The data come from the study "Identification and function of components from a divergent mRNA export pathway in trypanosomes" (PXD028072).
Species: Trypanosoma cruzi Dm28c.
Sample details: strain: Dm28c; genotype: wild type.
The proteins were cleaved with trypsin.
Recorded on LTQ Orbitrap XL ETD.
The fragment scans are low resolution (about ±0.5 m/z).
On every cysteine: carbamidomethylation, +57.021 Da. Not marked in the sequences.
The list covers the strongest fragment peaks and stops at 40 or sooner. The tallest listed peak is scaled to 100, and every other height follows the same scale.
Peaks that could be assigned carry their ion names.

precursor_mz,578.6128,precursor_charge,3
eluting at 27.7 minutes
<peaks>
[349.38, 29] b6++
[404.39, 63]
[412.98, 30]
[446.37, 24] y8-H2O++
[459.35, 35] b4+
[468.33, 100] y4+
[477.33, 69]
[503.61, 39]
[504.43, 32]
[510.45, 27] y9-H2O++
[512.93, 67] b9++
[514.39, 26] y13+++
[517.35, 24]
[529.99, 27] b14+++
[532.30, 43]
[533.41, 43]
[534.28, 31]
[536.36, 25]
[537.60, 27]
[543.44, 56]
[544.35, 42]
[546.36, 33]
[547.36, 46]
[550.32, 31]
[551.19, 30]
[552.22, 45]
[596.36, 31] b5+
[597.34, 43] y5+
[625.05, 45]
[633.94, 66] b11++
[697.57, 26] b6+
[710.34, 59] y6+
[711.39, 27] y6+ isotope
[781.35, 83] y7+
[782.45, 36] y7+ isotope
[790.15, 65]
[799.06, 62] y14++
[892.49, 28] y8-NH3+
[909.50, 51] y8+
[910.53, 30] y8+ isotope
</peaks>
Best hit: HGTYHTQQAIEYGTK 0.99
PTMs: none
Formula: C76H112N22O25
Mass error: -0.2 ppm
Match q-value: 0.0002
Neutral mass: 1732.817 Da
Residues the ladder does not order: T3-Y4, Y12-T14